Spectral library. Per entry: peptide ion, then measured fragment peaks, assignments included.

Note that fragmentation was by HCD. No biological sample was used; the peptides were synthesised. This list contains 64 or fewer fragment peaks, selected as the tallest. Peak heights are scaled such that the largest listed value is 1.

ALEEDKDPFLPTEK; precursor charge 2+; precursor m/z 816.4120
1158.571, 0.05 [b10]
1074.582, 0.03 [y9]
1045.481, 0.06 [b9]
974.449, 0.05
956.434, 0.03
946.484, 0.06 [y8]
869.427, 0.03
845.401, 0.04
831.462, 0.28 [y7]
801.364, 0.22 [b7]
783.352, 0.09 [b7-H2O]
730.325, 0.04
716.362, 0.05
712.311, 0.03
686.335, 0.04 [b6]
617.241, 0.08
601.342, 0.06
599.232, 0.12
587.341, 0.12 [y5]
581.220, 0.04
569.331, 0.03 [y5-H2O]
558.240, 0.04 [b5]
488.191, 0.06
474.256, 1.00 [y4]
473.239, 0.07 [int DPFL]
470.187, 0.09
456.246, 0.21 [y4-H2O]
443.219, 0.03 [b4]
387.188, 0.11
377.204, 0.19 [y3]
374.120, 0.05 [int EED]
369.177, 0.04
360.155, 0.14 [int DPF]
359.199, 0.04
359.149, 0.05
358.213, 0.09 [int PFL]
357.213, 0.04
356.109, 0.09 [int EED-H2O]
346.161, 0.05
337.151, 0.03
328.151, 0.12 [int PTE]
314.171, 0.09 [b3]
310.140, 0.16 [int PTE-H2O]
276.156, 0.20 [y2]
259.093, 0.06 [int EE]
258.145, 0.23 [y2-H2O]
245.129, 0.16 [int PF]
244.129, 0.11 [int DK]
243.134, 0.06 [int LE]
241.082, 0.08 [int EE-H2O]
240.134, 0.08
231.098, 0.05 [int TE]
226.119, 0.09
217.134, 0.05 [int PF-CO]
213.087, 0.05 [int DP]
199.108, 0.09 [int PT]
185.129, 0.33 [b2]
181.097, 0.11 [int PT-H2O]
171.113, 0.05 [int PT-CO]
157.134, 0.48 [a2]
147.113, 0.13 [y1]
130.087, 0.07 [y1-NH3]
129.102, 0.25 [y1-H2O]
120.081, 0.07 [immonium F]
Assignment confidence: 0.99

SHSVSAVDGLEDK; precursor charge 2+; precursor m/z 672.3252
1120.567, 0.06
1119.551, 0.21 [y11]
1101.544, 0.04 [y11-H2O]
1032.521, 0.11 [y10]
933.453, 0.16 [y9]
915.438, 0.02 [y9-H2O]
846.421, 0.06 [y8]
840.388, 0.03 [b9]
822.374, 0.03 [b9-H2O]
783.359, 0.02 [b8]
775.385, 0.05 [y7]
676.315, 0.15 [y6]
668.342, 0.03 [b7]
658.308, 0.03 [y6-H2O]
628.807, 0.02 [y12²⁺]
619.805, 0.03 [y12-H2O²⁺]
569.268, 0.02 [b6]
561.287, 0.27 [y5]
551.259, 0.05 [b6-H2O]
543.277, 0.04 [y5-H2O]
541.264, 0.02
533.250, 0.03
515.279, 0.02
504.267, 0.04 [y4]
480.222, 0.02 [b5-H2O]
430.192, 0.02
415.185, 0.03 [int DGLE]
412.185, 0.02
411.198, 0.02 [b4]
393.187, 0.09 [b4-H2O]
391.181, 0.12 [y3]
373.172, 0.16 [y3-H2O]
355.161, 0.02
345.176, 0.04 [int SVSA]
337.147, 0.02
327.166, 0.07
312.130, 0.24 [b3]
309.157, 0.03
294.119, 0.19 [b3-H2O]
286.140, 0.04 [int AVD]
276.110, 0.03
264.109, 0.06
262.139, 0.18 [y2]
258.145, 0.02 [int VSA]
245.113, 0.02 [y2-NH3]
244.128, 0.02 [y2-H2O]
225.098, 1.00 [b2]
208.071, 0.19
207.088, 0.07 [b2-H2O]
197.103, 0.17 [a2]
195.088, 0.07
187.107, 0.02 [int SV]
180.077, 0.02
179.092, 0.06
171.113, 0.02 [int AV]
167.093, 0.06
166.061, 0.05
159.077, 0.02 [int SA]
152.082, 0.07
147.113, 0.10 [y1]
143.118, 0.03 [int AV-CO]
130.086, 0.06 [y1-NH3]
129.102, 0.09 [y1-H2O]
110.071, 0.12 [immonium H]
Assignment confidence: 0.99